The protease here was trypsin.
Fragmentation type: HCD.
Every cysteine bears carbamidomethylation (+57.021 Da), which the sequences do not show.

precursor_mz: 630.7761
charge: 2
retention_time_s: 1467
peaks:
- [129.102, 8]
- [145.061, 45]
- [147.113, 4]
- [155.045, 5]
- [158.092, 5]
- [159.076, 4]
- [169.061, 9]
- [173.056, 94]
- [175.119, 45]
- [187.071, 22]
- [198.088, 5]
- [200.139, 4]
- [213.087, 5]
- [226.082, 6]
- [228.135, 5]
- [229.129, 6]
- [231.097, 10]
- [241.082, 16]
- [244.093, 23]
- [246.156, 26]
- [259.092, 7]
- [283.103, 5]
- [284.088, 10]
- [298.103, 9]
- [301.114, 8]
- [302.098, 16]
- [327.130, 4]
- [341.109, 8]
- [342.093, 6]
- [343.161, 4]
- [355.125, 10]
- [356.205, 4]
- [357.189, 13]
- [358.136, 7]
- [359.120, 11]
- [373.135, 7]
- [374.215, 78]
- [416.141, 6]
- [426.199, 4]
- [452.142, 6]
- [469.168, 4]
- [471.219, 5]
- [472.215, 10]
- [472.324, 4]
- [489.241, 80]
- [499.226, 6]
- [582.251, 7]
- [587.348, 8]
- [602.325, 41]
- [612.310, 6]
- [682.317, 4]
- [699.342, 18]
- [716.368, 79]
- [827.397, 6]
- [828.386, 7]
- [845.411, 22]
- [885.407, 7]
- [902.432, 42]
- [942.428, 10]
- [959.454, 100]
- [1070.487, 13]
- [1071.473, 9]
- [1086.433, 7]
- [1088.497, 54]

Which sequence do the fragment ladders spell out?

Precursor record: m/z 630.7761 | charge 2+ | neutral mass 1259.538 Da.

y ions: C-terminus first, starting mass water plus a proton (19.018):
y1 175.119: +156.101 = R
y2 246.156: +71.037 = A
y3 374.215: +128.059 = Q
y4 489.241: +115.026 = D
y5 602.325: +113.084 = L/I
y6 716.368: +114.043 = N
y7 845.411: +129.043 = E
y8 902.432: +57.021 = G
y9 959.454: +57.022 = G
y10 1088.497: +129.043 = E
Delta mass, final y ion to intact peptide (MH+): 172.05 = a gap, perhaps D + G

b ladder, starting at 1.007 for a proton, read from the N-terminus:
b? 173.056: +172.049 = a gap, perhaps D + G
b? 302.098: +129.042 = E
b? 359.120: +57.022 = G
b? 416.141: +57.021 = G
b? 1086.433: +670.292 = a gap, not read here
MH+ - H2O - last b ion: 156.10 = R

That gives <gap 172.049>EGGENLDQAR; these steps do not settle the rest. Any L could be I.

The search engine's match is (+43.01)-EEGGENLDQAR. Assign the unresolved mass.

(+43.01)-E weighs 172.048, for the gap of 172.049.
Peptide mass: 1259.538 Da (calculated).

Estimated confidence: near certain, 99%
Fragment matches: 175.119 [y1], 246.156 [y2], 374.215 [y3], 489.241 [y4], 602.325 [y5], 716.368 [y6], 845.411 [y7], 902.432 [y8], 959.454 [y9], 1088.497 [y10], 173.056 [b1], 302.098 [b2], 359.120 [b3], 416.141 [b4], 1086.433 [b10], 158.092 [y1-NH3], 229.129 [y2-NH3], 356.205 [y3-H2O], 357.189 [y3-NH3], 472.215 [y4-NH3], 699.342 [y6-NH3], 827.397 [y7-H2O], 828.386 [y7-NH3], 885.407 [y8-NH3], 942.428 [y9-NH3], 1070.487 [y10-H2O], 1071.473 [y10-NH3], 284.088 [b2-H2O], 341.109 [b3-H2O], 145.061 [a1], 159.076 [int EG-CO], 169.061 [int EG-H2O], 187.071 [int EG], 200.139 [int NL-CO], 226.082 [int EN-H2O], 228.135 [int NL], 244.093 [int EN], 283.103 [int GEN-H2O], 301.114 [int GEN], 343.161 [int NLD], 358.136 [int GGEN], 373.135 [int EGGE], 471.219 [int NLDQ]